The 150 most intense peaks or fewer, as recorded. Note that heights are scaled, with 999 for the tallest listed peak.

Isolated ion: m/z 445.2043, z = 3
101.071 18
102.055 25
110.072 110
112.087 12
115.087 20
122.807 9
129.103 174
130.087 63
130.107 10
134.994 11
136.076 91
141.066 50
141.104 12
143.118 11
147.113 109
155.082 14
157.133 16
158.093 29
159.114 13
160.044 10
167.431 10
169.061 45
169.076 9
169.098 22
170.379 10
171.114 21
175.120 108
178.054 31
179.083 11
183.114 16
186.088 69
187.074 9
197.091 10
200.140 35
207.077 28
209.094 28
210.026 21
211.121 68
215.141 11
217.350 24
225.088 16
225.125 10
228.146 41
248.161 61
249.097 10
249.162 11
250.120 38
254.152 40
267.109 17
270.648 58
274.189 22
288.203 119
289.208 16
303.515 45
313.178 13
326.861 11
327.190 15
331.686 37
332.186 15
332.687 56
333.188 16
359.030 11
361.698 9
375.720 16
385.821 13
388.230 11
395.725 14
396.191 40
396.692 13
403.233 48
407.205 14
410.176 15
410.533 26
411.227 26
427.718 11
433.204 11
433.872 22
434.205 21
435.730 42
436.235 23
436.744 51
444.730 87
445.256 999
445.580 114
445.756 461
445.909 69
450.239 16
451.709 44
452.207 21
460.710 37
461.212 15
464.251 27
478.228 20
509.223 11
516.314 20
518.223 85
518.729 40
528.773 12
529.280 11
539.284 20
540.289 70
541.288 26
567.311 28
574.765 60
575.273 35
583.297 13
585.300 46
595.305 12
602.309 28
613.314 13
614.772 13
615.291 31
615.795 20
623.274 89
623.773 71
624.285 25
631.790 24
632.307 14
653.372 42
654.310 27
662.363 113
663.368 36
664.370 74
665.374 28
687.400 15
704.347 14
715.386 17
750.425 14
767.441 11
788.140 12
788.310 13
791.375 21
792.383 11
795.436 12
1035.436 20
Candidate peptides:
#1 ANIDEHDYQTK, probability 90%
Modifications: none
Formula: C56H84N16O22
Calculated mass: 1332.5946 Da
Error: -2.6 ppm
Matched intensity: 26%
Cleavages seen: 9 of 10
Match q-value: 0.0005
Source protein: Translation initiation factor IF-3 (infC, A0ABT6TK21)
Stretches of unproven order: Y8-Q9
Peak labels:
ion	m/z
y1	147.113
y2	248.161
y4	539.284
y5	654.310
y6	791.375
y6^2	396.191
y7^2	460.710
y8	1035.436
y8^2	518.223
y9^2	574.765
y10^2	631.790
b2	186.088
y1-18	129.103
y1-17	130.087
y7-18^2	451.709
y8-18^2	509.223
y10-17^2	623.274
b2-17	169.061
a2	158.093
imm Q	101.071
imm E	102.055
imm H	110.072
imm Y	136.076
y1-18 13C	130.107
y2 13C	249.162
y6^2 13C	396.692
y7-18^2 13C	452.207
y7^2 13C	461.212
y8^2 13C	518.729
y10-17^2 13C	623.773
y6 13C	792.383

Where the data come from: The sample was sourced from Cohnella sp. A xanthan-degrading Cohnella sp. isolate from spoiled food thickener was grown on LB, glucose mineral medium or xanthan mineral medium. Culture supernatant secretomes (three biological replicates per medium) were compared by label-free proteomics to find xanthan-induced enzymes, leading to the xanthanase CspXan9 and its novel CBM66 xanthan-binding module. Experimental condition: strain: 56 VKM B-36720; genome: JAZDQE000000000; material: culture supernatant (secretome); extract: in-gel tryptic digest. Digested with trypsin. Which instrument and fragmentation? Q Exactive HF and HCD.